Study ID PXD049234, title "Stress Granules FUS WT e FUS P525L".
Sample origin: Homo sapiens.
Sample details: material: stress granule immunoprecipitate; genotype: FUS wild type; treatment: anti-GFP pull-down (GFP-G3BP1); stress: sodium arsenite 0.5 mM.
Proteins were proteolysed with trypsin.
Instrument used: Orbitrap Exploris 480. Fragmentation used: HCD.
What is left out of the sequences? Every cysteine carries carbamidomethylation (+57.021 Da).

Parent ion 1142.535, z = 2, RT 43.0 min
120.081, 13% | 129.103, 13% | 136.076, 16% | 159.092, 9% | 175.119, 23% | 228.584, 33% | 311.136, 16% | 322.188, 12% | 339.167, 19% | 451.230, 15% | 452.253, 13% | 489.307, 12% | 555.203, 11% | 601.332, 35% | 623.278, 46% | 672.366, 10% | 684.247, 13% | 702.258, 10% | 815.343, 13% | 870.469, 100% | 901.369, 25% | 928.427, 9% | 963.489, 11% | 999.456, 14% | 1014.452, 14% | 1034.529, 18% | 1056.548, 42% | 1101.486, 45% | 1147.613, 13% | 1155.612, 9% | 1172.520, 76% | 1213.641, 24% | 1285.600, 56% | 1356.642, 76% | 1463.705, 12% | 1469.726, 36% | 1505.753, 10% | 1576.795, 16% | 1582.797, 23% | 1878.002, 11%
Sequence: EAQEDELLALASIYDGDEFR 0.99
PTMs: none
Calculated monoisotopic mass: 2283.0543 Da
Share of listed intensity explained: 58%
From protein: E3 ubiquitin-protein ligase RNF14 (RNF14, Q9UBS8)
Residues: 7-26
Species: Homo sapiens
Measured neutral mass: 2283.055 Da
Residues whose order the peaks leave open: E1-E6, Y14-D15, G16-D17
Fragment ions:
ion	m/z
immonium F	120.081
immonium Y	136.076
y1	175.119
b3-H2O	311.136
y2	322.188
y3	451.230
b5-H2O	555.203
y5	623.278
b6-H2O	684.247
b6	702.258
b7	815.343
y7	901.369
b8	928.427
b9	999.456
y8	1014.452
y9	1101.486
y10	1172.520
y11	1285.600
y12	1356.642
y13	1469.726
y14	1582.797